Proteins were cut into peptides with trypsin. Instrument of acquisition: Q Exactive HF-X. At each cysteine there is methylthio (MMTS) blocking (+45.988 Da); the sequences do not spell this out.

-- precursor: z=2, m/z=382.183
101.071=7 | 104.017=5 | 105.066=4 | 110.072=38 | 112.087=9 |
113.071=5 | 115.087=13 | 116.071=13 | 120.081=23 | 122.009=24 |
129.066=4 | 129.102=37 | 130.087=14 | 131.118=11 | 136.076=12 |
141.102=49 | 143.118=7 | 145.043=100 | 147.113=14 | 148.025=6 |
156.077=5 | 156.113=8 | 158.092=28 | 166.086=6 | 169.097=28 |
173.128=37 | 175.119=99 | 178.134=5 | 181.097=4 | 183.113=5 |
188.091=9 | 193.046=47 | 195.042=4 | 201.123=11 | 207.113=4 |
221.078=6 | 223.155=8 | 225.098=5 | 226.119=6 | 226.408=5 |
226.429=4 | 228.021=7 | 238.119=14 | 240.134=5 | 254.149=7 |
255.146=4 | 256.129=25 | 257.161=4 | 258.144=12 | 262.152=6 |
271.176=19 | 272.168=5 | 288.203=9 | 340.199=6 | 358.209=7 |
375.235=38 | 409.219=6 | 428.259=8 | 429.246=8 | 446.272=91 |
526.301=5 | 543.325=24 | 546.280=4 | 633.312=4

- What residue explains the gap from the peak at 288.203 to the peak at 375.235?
  Peak-to-peak difference 87.032; matches serine (S), residue mass 87.032.

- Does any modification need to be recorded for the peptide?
  None.

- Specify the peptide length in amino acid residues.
  Residues: 7.

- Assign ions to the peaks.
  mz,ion
175.12,y1
288.20,y2
375.24,y3
446.27,y4
543.33,y5
272.17,y5^2
158.09,y1-NH3
271.18,y2-NH3
358.21,y3-NH3
428.26,y4-H2O
429.25,y4-NH3
526.30,y5-NH3
122.01,a1
193.05,a2
238.12,internal PAS-H2O
240.13,internal APA
256.13,internal PAS
112.09,Imm-R-NH3

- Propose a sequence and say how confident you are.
  CAPASIR, probability 0.99

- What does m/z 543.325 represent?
  Peak m/z 543.325 -> y5: the last 5 residues (PASIR), charge 1+.

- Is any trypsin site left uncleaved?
  No site was missed.

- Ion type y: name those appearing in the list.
  y1, y2, y3, y4 and y5.